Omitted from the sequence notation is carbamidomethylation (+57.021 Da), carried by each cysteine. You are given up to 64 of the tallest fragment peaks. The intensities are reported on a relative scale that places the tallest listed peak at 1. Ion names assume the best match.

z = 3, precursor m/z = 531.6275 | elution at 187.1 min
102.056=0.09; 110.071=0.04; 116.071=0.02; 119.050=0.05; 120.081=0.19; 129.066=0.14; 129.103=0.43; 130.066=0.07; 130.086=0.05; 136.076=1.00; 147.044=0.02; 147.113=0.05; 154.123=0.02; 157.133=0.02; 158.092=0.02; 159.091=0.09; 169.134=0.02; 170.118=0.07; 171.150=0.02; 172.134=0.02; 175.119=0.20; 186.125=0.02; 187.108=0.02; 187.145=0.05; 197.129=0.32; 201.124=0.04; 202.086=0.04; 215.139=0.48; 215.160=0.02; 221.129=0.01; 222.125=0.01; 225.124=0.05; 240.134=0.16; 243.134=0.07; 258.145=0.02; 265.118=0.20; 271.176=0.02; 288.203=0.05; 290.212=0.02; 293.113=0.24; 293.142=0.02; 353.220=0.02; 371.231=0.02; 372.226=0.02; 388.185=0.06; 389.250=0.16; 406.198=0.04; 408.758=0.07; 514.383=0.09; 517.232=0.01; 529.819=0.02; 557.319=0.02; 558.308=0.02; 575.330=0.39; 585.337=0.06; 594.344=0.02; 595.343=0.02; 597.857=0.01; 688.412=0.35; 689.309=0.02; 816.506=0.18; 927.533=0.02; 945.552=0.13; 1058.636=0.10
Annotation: imm Y (136.076), a2+ (215.139), y4+ (575.330), y5+ (688.412), int YE (293.113), int YE-CO (265.118), y1+ (175.119), y6+ (816.506), int EK-H2O (240.134), y3+ (389.250), y7+ (945.552), y8+ (1058.636), a1+ (102.056), imm W (159.091), y6++ (408.758), b2+ (243.134), y9-H2O++ (585.337), b3-H2O+ (388.185), b2-H2O+ (225.124), y2+ (288.203), b3+ (406.198), y1-NH3+ (158.092), int LEK (371.231), y8++ (529.819), y4-H2O+ (557.319), int EK (258.145), y3-NH3+ (372.226), int LEK-H2O (353.220), y4-NH3+ (558.308), y2-NH3+ (271.176), y3-H2O++ (186.125), y7-H2O+ (927.533), y9++ (594.344), b4-H2O+ (517.232)
Best hit: EIYELEKLWTLR
Assignment confidence: 0.99
Formula: C75H117N17O21
Calculated mass: 1591.8610 Da
Precursor mass error: -0.2 ppm
Matched intensity: 70%
Bonds covered: 10 of 11
Protein: Mitochondrial assembly of ribosomal large subunit protein 1 (MALSU1, Q96EH3)
Protein positions: 186-197
Taxon: Homo sapiens
Measured neutral mass: 1591.861 Da
Residues whose order the peaks leave open: E1-I2

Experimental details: Material from Homo sapiens was analysed. Experimental condition: strain: HUVEC (primary human umbilical vein endothelial cells); material: endothelial cells; treatment: interleukin 1-beta; extract: cytoplasmic fraction; method: Q Exactive, data-dependent acquisition, label-free. Protein cleavage by trypsin. Peptides were fragmented with HCD.